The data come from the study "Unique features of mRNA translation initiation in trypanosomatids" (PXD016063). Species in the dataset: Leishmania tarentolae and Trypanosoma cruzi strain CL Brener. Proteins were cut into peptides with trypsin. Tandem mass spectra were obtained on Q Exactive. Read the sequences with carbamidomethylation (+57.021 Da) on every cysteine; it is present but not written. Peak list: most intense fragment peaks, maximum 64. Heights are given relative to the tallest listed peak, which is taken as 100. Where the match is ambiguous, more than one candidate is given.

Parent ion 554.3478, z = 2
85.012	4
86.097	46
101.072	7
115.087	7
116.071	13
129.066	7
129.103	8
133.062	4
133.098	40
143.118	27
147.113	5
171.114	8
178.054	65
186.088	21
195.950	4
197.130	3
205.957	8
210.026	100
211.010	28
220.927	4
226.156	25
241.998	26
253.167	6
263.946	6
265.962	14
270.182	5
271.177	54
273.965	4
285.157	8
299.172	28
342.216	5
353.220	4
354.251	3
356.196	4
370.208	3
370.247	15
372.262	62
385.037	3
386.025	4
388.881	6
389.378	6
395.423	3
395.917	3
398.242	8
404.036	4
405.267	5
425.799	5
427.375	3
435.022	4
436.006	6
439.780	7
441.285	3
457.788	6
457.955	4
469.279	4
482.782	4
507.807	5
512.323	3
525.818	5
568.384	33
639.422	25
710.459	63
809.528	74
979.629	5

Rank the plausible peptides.
  GAGIVAAPVPKK, probability 0.99

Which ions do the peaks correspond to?
86.097 is Imm-L/I, 101.072 is a(2), 129.066 is b(2), 129.103 is y(1)-H2O, 147.113 is y(1), 186.088 is b(3), 270.182 is internal GIV, 271.177 is a(4), 299.172 is b(4), 354.251 is y(3)-H2O, 370.247 is a(5), 372.262 is y(3), 398.242 is b(5), 405.267 is y(8)(2+), 441.285 is a(6), 469.279 is b(6), 568.384 is y(5), 639.422 is y(6), 710.459 is y(7), 809.528 is y(8), 979.629 is y(10)

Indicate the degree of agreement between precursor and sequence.
The calculated value is m/z 554.3479, and the resulting error is -0.1 ppm.

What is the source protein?
Small ribosomal subunit protein uS5 (Tc00.1047053503833.40, Q4DIZ9, Trypanosoma cruzi), residues 182 to 193.

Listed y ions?
y1, y3, y5, y6, y7, y8 and y10.